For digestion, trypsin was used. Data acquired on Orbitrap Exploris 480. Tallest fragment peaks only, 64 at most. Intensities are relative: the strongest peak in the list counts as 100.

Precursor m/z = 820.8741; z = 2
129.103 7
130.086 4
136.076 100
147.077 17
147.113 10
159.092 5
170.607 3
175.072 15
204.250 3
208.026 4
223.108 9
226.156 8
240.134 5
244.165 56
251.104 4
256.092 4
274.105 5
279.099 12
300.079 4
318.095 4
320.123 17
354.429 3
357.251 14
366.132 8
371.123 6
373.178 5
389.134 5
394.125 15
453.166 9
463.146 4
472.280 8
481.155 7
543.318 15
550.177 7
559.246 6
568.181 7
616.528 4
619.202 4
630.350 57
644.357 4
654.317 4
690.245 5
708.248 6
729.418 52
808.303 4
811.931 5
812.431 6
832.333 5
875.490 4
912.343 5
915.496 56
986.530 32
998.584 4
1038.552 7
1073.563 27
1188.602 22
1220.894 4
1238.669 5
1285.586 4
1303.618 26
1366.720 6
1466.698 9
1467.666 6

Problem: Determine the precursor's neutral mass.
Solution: Multiplying (m/z − 1.00728) by 2 gives a neutral mass of 1639.734 Da.

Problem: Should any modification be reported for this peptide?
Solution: No modifications to list.

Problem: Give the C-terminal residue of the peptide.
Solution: Lysine (K).

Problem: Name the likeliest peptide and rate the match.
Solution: SSYDDSAWVSADLPK, 0.99

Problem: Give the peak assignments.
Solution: 147.113 is y1; 244.165 is y2; 357.251 is y3; 472.280 is y4; 543.318 is y5; 630.350 is y6; 729.418 is y7; 915.496 is y8; 986.530 is y9; 1073.563 is y10; 1188.602 is y11; 1303.618 is y12; 1466.698 is y13; 175.072 is b2; 453.166 is b4; 568.181 is b5; 912.343 is b8; 129.103 is y1-H2O; 130.086 is y1-NH3; 226.156 is y2-H2O; 320.123 is b3-H2O; 550.177 is b5-H2O; 708.248 is b7-H2O; 147.077 is a2; 223.108 is int(SY-CO); 251.104 is int(SY); 256.092 is int(DSA-H2O); 274.105 is int(DSA); 279.099 is int(YD); 318.095 is int(DDS); 366.132 is int(SYD); 389.134 is int(DDSA); 394.125 is int(YDD); 136.076 is immonium Y; 159.092 is immonium W

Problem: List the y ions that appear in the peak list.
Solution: y1, y2, y3, y4, y5, y6, y7, y8, y9, y10, y11, y12 and y13.

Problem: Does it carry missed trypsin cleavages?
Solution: Zero missed sites.

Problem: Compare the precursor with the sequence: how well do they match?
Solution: Computed m/z 820.8756, giving -1.8 ppm error.